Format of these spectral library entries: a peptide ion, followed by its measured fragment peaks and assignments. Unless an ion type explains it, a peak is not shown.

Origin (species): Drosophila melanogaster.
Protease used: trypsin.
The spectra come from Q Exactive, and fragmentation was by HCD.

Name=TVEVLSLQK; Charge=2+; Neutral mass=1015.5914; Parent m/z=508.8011
- 101.071=11 immonium Q
- 129.102=10 y1-H2O
- 147.113=7 y1
- 173.128=100 a2
- 183.113=5 b2-H2O
- 201.123=34 b2
- 229.118=8 internal VE
- 257.161=5 y2-H2O
- 258.143=6 y2-NH3
- 275.171=7 y2
- 330.165=6 b3
- 388.256=5 y3
- 411.224=9 b4-H2O
- 429.235=4 b4
- 475.287=12 y4
- 588.372=9 y5
- 687.441=7 y6
- 798.470=4 y7-H2O
- 816.482=21 y7
Probability: 0.99

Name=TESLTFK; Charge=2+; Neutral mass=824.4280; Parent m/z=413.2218
- 102.055=17 immonium E
- 120.081=31 immonium F
- 129.102=59 y1-H2O
- 130.086=37 y1-NH3
- 147.113=54 y1
- 173.128=20 internal SL-CO
- 183.113=9 internal SL-H2O
- 187.144=20 internal LT-CO
- 201.123=28 internal SL
- 203.103=100 a2
- 215.139=13 internal LT
- 231.097=28 b2
- 284.160=20 internal SLT-H2O
- 294.181=47 y2
- 302.171=17 internal SLT
- 395.230=37 y3
- 595.345=68 y5
- 706.376=10 y6-H2O
- 724.387=16 y6
Probability: 0.99

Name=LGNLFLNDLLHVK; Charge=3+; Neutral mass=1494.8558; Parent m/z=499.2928
- 110.071=31 immonium H
- 120.081=100 immonium F
- 129.102=11 y1-H2O
- 130.086=11 y1-NH3
- 143.118=14 a2
- 147.113=19 y1
- 171.112=22 b2
- 172.071=44 internal GN
- 200.139=27 internal NL-CO
- 228.134=14 internal NL
- 233.164=32 internal LF-CO
- 237.134=25 internal HV
- 246.181=21 y2
- 251.150=16 internal LH
- 257.161=12 a3
- 261.159=20 internal LF
- 285.155=69 b3
- 343.160=14 internal LND
- 383.239=42 y3
- 496.324=25 y4
- 609.407=17 y5
- 724.434=15 y6
- 838.476=35 y7
- 951.561=26 y8
- 1098.632=14 y9
Probability: 0.99

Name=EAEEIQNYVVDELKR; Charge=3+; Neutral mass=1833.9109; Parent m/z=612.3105
- 101.071=22 immonium Q
- 102.055=68 a1
- 136.076=100 immonium Y
- 173.092=41 a2
- 175.119=32 y1
- 183.076=37 b2-H2O
- 201.087=23 b2
- 241.082=39 internal EE-H2O
- 242.150=15 internal IQ
- 243.108=15 internal QN
- 259.092=38 internal EE
- 312.119=30 b3-H2O
- 416.298=13 y3
- 441.161=17 b4-H2O
- 545.340=33 y4
- 623.332=24 y10-H2O^2
- 623.828=37 y10-NH3^2
- 660.367=43 y5
- 759.435=85 y6
- 858.503=52 y7
- 1021.569=26 y8
- 1135.608=30 y9
Probability: 0.99

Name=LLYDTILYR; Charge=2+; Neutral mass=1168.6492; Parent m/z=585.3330
- 136.076=61 immonium Y
- 175.119=23 y1
- 199.180=100 a2
- 227.175=38 b2
- 249.160=16 internal LY-CO
- 277.155=8 internal LY
- 279.097=9 internal YD
- 338.181=8 y2
- 380.145=7 internal YDT
- 434.240=7 y3-NH3
- 451.267=14 y3
- 665.398=49 y5
- 763.401=7 y6-NH3
- 780.421=51 y6
- 943.488=97 y7
- 1056.571=16 y8
Probability: 0.99